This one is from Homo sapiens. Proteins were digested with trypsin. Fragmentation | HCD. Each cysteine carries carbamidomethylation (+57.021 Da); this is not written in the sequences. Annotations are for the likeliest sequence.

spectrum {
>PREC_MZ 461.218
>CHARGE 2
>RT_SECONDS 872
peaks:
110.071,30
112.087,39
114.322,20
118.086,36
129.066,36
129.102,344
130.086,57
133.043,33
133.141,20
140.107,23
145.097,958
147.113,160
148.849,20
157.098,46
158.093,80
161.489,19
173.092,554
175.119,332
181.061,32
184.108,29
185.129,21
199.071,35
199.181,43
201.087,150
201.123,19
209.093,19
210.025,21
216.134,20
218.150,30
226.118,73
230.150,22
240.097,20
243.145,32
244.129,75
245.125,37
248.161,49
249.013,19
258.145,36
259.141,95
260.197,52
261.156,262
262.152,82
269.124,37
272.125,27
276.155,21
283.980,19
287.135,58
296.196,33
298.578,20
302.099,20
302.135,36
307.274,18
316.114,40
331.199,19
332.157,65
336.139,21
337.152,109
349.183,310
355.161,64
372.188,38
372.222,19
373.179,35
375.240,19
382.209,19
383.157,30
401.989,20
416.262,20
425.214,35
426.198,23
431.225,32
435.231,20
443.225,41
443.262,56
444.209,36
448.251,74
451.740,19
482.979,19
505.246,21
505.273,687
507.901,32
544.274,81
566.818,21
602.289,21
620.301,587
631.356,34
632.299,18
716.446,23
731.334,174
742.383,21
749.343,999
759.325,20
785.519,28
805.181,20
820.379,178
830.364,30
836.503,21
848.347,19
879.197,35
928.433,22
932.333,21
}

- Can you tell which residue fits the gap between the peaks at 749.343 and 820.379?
  The gap is 71.036, which matches alanine (A), residue mass 71.037.

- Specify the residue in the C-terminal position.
  Residue: arginine (R).

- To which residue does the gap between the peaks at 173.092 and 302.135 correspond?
  Observed 129.043, residue mass 129.043, matched to glutamate (E).

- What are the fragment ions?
  112.087 -> immonium R-NH3; 129.102 -> int. GV-CO; 145.097 -> a2; 157.098 -> int. GV; 158.093 -> y1-NH3; 173.092 -> b2; 175.119 -> y1; 201.087 -> int. AE; 226.118 -> int. GVS-H2O; 244.129 -> int. GVS; 245.125 -> y2-NH3; 262.152 -> y2; 272.125 -> int. N(deam)GV; 302.099 -> int. EN(deam)G; 302.135 -> b3; 316.114 -> int. AEN(deam); 332.157 -> y3-NH3; 349.183 -> y3; 431.225 -> y4-NH3; 448.251 -> y4; 505.273 -> y5; 602.289 -> y6-H2O; 620.301 -> y6; 731.334 -> y7-H2O; 749.343 -> y7; 820.379 -> y8

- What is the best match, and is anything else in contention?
  - TAEN(deam)GVSSR	99%